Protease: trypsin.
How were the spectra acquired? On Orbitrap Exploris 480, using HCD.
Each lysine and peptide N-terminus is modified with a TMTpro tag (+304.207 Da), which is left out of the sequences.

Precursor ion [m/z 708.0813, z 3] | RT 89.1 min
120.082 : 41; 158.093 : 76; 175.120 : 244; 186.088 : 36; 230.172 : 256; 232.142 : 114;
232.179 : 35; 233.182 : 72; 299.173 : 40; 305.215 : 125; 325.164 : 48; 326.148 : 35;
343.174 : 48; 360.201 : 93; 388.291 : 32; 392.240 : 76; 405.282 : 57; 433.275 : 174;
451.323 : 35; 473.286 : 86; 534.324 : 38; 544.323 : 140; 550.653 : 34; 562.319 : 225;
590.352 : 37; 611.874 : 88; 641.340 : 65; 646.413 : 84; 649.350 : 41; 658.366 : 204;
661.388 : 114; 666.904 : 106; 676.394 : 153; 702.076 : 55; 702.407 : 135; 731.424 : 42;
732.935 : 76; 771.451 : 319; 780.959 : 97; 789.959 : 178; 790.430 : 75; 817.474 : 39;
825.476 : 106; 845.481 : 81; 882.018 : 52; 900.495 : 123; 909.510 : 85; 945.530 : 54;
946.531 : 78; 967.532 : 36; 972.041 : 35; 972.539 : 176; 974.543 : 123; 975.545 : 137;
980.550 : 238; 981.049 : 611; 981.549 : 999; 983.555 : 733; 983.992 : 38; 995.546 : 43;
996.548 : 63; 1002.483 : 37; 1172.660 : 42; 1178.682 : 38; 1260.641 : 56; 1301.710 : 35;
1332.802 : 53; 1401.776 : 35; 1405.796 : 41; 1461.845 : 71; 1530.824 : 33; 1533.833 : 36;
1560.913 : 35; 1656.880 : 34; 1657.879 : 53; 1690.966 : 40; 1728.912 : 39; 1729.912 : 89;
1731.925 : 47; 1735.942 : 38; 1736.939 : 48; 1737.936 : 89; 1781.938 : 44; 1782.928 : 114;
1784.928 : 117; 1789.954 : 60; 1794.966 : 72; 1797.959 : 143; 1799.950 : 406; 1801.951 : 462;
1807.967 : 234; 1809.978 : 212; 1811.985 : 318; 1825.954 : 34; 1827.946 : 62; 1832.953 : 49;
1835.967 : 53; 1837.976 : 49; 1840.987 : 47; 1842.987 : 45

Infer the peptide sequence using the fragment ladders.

Charge 3+ and m/z 708.0813 put the neutral mass of the precursor at 2121.222 Da.

With water plus a proton (19.018) as the starting point, the y ladder from the C-terminus reads:
y1 175.120: +156.102 = R
y2 232.142: +57.022 = G
y3 360.201: +128.059 = Q
y4 473.286: +113.085 = L/I
y5 544.323: +71.037 = A
y6 658.366: +114.043 = N
y7 771.451: +113.085 = L/I
y8 900.495: +129.044 = E
y9 1332.802: +432.307 = K(+304.21)
y10 1461.845: +129.043 = E
y11 1560.913: +99.068 = V
From the final y ion to the full peptide (MH+): 561.32 = a gap consistent with A + W, or E + Q, after taking off the terminal +304.21

b series, reading in from the N-terminus, initial value a proton (1.007):
b1 433.275: +432.268 = Q with the terminal +304.21
b2 562.319: +129.044 = E
b3 661.388: +99.069 = V
b4 790.430: +129.042 = E

The peptide matched here is QEVEKELNALQGR; its mass is calculated as 2121.204 Da. Caveat: nothing in these steps tells L from I.

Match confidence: 99%
Peak identities:
m/z 158.093: y1-NH3
m/z 175.120: y1
m/z 232.142: y2
m/z 299.173: int(LNA)
m/z 305.215: whole tag
m/z 343.174: y3-NH3
m/z 360.201: y3
m/z 405.282: a1
m/z 433.275: b1
m/z 473.286: y4
m/z 534.324: a2
m/z 544.323: y5
m/z 562.319: b2
m/z 611.874: b5(2+)
m/z 641.340: y6-NH3
m/z 658.366: y6
m/z 661.388: b3
m/z 666.904: y9(2+)
m/z 676.394: b6(2+)
m/z 702.076: precursor-H2O(3+)
m/z 702.407: precursor-NH3(3+)
m/z 731.424: y10(2+)
m/z 732.935: b7(2+)
m/z 771.451: y7
m/z 780.959: y11(2+)
m/z 789.959: b8(2+)
m/z 790.430: b4
m/z 825.476: b9(2+)
m/z 845.481: y12(2+)
m/z 882.018: b10(2+)
m/z 900.495: y8
m/z 1332.802: y9
m/z 1461.845: y10
m/z 1560.913: y11